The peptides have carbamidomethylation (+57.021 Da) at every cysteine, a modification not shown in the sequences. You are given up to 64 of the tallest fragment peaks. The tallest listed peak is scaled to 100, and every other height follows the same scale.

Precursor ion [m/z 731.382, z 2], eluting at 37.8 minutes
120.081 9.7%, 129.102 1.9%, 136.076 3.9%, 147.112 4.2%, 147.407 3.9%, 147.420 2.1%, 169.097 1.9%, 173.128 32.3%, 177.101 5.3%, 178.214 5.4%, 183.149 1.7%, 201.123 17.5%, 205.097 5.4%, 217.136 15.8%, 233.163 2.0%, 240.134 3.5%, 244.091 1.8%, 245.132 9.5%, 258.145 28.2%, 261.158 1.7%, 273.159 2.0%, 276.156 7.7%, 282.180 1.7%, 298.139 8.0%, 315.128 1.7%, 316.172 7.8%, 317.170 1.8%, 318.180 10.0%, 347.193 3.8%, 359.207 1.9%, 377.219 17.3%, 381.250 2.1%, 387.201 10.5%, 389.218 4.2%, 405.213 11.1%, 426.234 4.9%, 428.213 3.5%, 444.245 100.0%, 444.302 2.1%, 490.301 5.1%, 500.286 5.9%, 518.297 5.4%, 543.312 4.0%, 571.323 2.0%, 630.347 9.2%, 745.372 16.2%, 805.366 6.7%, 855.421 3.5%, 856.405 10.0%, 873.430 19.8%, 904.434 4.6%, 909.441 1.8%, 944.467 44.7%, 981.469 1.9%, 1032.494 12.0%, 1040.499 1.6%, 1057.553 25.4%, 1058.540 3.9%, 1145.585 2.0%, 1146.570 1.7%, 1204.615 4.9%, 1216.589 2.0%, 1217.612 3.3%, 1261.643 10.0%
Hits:
#1 SLGFLAQDSVPAEK 0.99
Modifications: none; Chemical formula: C65H104N16O22; Calculated mass: 1460.7511 Da; Explained intensity: 83%; Neutral mass: 1460.749 Da; Peptide ends: one end was not made by the enzyme
Peak labels: 120.081 is immonium F | 129.102 is y1-H2O | 147.112 is y1 | 169.097 is int. PA | 173.128 is a2 | 177.101 is int. GF-CO | 201.123 is b2 | 205.097 is int. GF | 233.163 is int. FL-CO | 240.134 is b3-H2O | 244.091 is int. QD | 258.145 is b3 | 261.158 is int. FL | 276.156 is y2 | 298.139 is int. PAE | 315.128 is int. AQD | 318.180 is int. LGF | 347.193 is y3 | 377.219 is a4 | 387.201 is b4-H2O | 389.218 is int. GFLA | 405.213 is b4 | 426.234 is y4-H2O | 428.213 is y8-H2O++ | 444.245 is y4 | 490.301 is a5 | 500.286 is b5-H2O | 518.297 is b5 | 543.312 is y5 | 571.323 is b6-H2O | 630.347 is y6 | 745.372 is y7 | 855.421 is y8-H2O | 856.405 is y8-NH3 | 873.430 is y8 | 944.467 is y9 | 1057.553 is y10 | 1058.540 is y10 13C | 1204.615 is y11 | 1261.643 is y12

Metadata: Mass spectrometer: Orbitrap Fusion ETD. Fragmentation method: HCD. Sample: chemically synthesised peptides.